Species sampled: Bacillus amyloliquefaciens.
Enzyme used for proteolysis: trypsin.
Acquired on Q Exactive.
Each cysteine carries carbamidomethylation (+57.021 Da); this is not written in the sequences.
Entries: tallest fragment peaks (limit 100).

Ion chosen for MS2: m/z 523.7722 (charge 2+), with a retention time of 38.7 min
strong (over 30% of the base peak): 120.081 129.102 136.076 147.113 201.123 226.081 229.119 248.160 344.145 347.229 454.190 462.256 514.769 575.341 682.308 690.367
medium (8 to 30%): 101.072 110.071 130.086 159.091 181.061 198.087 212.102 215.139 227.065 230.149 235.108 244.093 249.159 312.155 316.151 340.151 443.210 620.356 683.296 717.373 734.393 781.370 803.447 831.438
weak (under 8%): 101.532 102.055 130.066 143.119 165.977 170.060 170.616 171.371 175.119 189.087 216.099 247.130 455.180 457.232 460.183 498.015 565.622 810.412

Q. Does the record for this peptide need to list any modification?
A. No, none to report.

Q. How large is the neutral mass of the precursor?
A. Mass (neutral) 1045.530 Da, computed as (m/z − 1.00728) × 2.

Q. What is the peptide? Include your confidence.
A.
* QDIDIDVTK: 99%

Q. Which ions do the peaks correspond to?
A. 690.367 [y6], 248.160 [y2], 575.341 [y5], 682.308 [b6-H2O], 147.113 [y1], 462.256 [y4], 129.102 [y1-H2O], 201.123 [int. VT], 226.081 [b2-H2O], 347.229 [y3], 454.190 [b4-H2O], 344.145 [int. DID], 229.119 [int. DI], 514.769 [p-H2O²⁺], 130.086 [y1-NH3], 101.072 [a1], 803.447 [y7], 227.065 [b2-NH3], 340.151 [b3-NH3], 244.093 [b2], 316.151 [int. DVT], 781.370 [b7-H2O], 443.210 [int. DIDV], 230.149 [y2-H2O], 216.099 [a2], 457.232 [int. DIDI], 455.180 [b4-NH3]

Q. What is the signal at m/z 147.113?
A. The annotation at m/z 147.113 is y1, which stands for the last residue (K), charge 1+.

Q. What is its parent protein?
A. Feruloyl esterase (A0A1B1WA13), residues 158 to 166 (not unique: other genes encoding it, 1).